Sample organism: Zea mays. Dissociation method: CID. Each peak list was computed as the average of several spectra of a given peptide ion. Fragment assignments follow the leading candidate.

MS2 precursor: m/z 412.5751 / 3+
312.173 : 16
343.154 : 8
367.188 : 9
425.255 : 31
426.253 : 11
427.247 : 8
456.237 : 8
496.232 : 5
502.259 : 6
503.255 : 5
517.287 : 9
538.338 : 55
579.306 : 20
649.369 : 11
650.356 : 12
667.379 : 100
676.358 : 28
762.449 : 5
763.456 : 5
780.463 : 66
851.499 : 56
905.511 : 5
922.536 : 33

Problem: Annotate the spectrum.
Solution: 312.173 = y2 +HR | 425.255 = y3 +L | 538.338 = y4 +L | 667.379 = y5 +E | 780.463 = y6 +L | 851.499 = y7 +A | 426.253 = y7++ | 922.536 = y8 +A | 456.237 = b5 | 649.369 = y5-H2O | 650.356 = y5-NH3 | 762.449 = y6-H2O | 905.511 = y8-NH3 | 517.287 = y9-H2O++ | 367.188 = b4-H2O | 343.154 = int AEAA | 427.247 = int ALEL

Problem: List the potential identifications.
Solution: LAEAALELLHR [very strong, 99%]